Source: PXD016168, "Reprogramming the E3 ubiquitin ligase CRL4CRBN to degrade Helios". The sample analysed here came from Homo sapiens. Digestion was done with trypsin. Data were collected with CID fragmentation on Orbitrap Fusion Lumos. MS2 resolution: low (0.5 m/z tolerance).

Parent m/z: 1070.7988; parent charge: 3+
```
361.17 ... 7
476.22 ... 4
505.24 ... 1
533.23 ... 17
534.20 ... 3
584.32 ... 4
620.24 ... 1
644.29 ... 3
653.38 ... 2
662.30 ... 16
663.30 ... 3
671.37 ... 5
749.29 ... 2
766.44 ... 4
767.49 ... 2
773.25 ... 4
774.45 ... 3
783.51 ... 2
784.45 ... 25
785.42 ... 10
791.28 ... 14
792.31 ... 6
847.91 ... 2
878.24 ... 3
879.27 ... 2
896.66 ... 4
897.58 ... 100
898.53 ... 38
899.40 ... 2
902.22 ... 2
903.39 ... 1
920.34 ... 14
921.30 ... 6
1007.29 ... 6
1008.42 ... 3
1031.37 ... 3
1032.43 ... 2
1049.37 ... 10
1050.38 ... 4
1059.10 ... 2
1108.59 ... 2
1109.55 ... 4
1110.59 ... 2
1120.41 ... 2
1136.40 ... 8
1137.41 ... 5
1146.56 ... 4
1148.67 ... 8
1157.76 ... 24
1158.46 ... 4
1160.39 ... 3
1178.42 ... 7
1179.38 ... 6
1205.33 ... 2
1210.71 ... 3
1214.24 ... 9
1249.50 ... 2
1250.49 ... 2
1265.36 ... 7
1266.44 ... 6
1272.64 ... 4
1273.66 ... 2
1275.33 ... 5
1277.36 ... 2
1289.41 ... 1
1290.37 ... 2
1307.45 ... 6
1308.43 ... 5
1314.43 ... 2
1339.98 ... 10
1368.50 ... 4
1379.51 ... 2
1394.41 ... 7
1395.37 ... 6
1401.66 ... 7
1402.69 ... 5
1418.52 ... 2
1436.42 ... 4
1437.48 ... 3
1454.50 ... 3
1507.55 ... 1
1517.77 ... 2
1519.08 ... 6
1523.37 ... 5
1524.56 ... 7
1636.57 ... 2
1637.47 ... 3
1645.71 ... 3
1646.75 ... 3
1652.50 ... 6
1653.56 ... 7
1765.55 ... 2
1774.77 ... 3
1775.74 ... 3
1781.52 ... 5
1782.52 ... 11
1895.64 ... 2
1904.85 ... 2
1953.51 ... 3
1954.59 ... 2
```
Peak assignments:
y3: 361.17
y4: 476.22
y5: 533.23
y6: 662.30
y7: 791.28
y8: 920.34
y9: 1049.37
y10: 1178.42
y11: 1307.45
y12: 1436.42
y19++: 1157.76
y20++: 1214.24
b4: 584.32
b5: 671.37
b6: 784.45
b7: 897.58
b9: 1109.55
b10: 1272.64
b11: 1401.66
b13: 1645.71
b14: 1774.77
b19++: 1210.71
b21++: 1339.98
y6-H2O: 644.29
y7-H2O: 773.25
y9-H2O: 1031.37
y10-H2O: 1160.39
y12-H2O: 1418.52
b6-H2O: 766.44
y5 iso1: 534.20
y6 iso1: 663.30
b6-H2O iso1: 767.49
b6 iso1: 785.42
y7 iso1: 792.31
b7 iso1: 898.53
y8 iso1: 921.30
y9-H2O iso1: 1032.43
y9 iso1: 1050.38
b9 iso1: 1110.59
y10 iso1: 1179.38
b10 iso1: 1273.66
y11 iso1: 1308.43
b11 iso1: 1402.69
y12 iso1: 1437.48
b13 iso1: 1646.75
b14 iso1: 1775.74
Best match: [TMT6plex]-PSGLSLLPDYEDEEEEEEEEEGDGER
Estimated probability: 98%
Alternative assignments: -
Mods: a TMT 6/10/11-plex tag on the N-terminus | Molecular formula: C130[13C]4H201N30[15N]O60 | Precursor error: +0.3 ppm | Explained intensity: 69% | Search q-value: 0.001 | Protein: Zinc finger protein 830 (ZNF830, Q96NB3) | Protein positions: 150-175